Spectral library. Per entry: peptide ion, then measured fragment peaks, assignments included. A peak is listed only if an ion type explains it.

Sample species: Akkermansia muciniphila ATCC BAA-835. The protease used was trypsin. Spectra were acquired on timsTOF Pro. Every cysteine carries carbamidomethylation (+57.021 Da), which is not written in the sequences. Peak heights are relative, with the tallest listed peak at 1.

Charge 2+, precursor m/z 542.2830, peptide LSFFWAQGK
295.142=0.05 "internal FF"
295.155=0.03 "y5++"
314.181=0.04 "y3-H2O"
315.165=0.08 "y3-NH3"
330.181=0.16 "b3-H2O"
332.191=0.10 "y3"
348.189=0.07 "b3"
382.177=0.04 "internal SFF"
386.180=0.03 "internal WAQ"
403.228=0.37 "y4"
481.223=0.06 "internal FFW"
552.258=0.06 "internal FFWA"
568.256=0.03 "internal SFFW"
589.307=1.00 "y5"
736.373=0.88 "y6"
883.442=0.81 "y7"
952.464=0.05 "y8-H2O"
970.475=0.41 "y8"
1083.563=0.11 "precursor"
Confidence: confident

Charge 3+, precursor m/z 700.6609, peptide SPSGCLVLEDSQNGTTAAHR
311.135=0.03 "b4-H2O"
383.217=0.03 "y3"
454.248=0.02 "y4"
489.169=0.03 "b5"
521.754=0.03 "y10++"
555.300=0.06 "y5"
635.286=0.02 "y12-NH3++"
639.302=0.02 "y18+++"
643.788=0.05 "y12++"
656.358=0.02 "y6"
713.373=0.06 "y7"
809.390=0.04 "y8-H2O"
814.409=0.02 "b8"
827.415=0.09 "y8"
1498.720=0.07 "y14"
1828.864=0.05 "y17"
1995.934=0.07 "y19-NH3"
2012.932=0.07 "y19"
2099.977=1.00 "precursor"
Confidence: confident

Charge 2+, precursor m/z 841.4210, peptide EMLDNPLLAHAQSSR
374.164=0.01 "internal AQSS"
477.242=0.01 "y4"
540.301=0.02 "y10++"
548.276=0.02 "y5"
603.242=0.03 "b5"
654.834=0.02 "y12++"
685.333=0.06 "y6"
756.373=0.08 "y7"
813.379=0.01 "b7"
869.453=0.02 "y8"
1193.635=0.07 "y11"
1681.826=1.00 "precursor"
Confidence: confident